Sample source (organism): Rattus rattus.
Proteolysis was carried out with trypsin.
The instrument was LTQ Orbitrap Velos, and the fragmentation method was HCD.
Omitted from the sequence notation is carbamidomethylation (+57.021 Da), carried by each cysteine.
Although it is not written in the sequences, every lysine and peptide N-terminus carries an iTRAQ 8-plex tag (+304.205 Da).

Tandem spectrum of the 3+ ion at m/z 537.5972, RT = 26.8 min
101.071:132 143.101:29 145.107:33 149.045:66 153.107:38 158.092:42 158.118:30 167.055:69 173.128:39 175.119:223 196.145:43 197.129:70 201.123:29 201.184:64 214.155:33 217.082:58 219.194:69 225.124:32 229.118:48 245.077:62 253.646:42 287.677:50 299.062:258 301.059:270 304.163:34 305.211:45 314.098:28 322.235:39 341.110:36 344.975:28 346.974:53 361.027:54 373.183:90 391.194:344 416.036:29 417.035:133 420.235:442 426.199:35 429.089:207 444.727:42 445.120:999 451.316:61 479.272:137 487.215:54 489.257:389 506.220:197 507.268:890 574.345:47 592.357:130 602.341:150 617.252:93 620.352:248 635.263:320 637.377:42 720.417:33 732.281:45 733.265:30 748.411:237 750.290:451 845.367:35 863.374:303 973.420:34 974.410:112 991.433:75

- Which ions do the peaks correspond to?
  175.119 = y1 +R, 304.163 = y2 +E, 391.194 = y3 +S, 506.220 = y4 +D, 635.263 = y5 +E, 750.290 = y6 +D, 863.374 = y7 +L, 991.433 = y8 +Q, 420.235 = b1 +D, 507.268 = b2 +S, 620.352 = b3 +I, 748.411 = b4 +Q, 158.092 = y1-NH3, 373.183 = y3-H2O, 617.252 = y5-H2O, 732.281 = y6-H2O, 733.265 = y6-NH3, 845.367 = y7-H2O, 973.420 = y8-H2O, 974.410 = y8-NH3, 487.215 = y8-H2O++, 489.257 = b2-H2O, 602.341 = b3-H2O, 479.272 = a2, 592.357 = a3, 720.417 = a4, 173.128 = internal SI-CO, 201.123 = internal SI, 217.082 = internal SE, 229.118 = internal LD, 245.077 = internal DE, 101.071 = imm. Q, 305.211 = intact tag

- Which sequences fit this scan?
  {"DSIQLDEDSER": 0.99}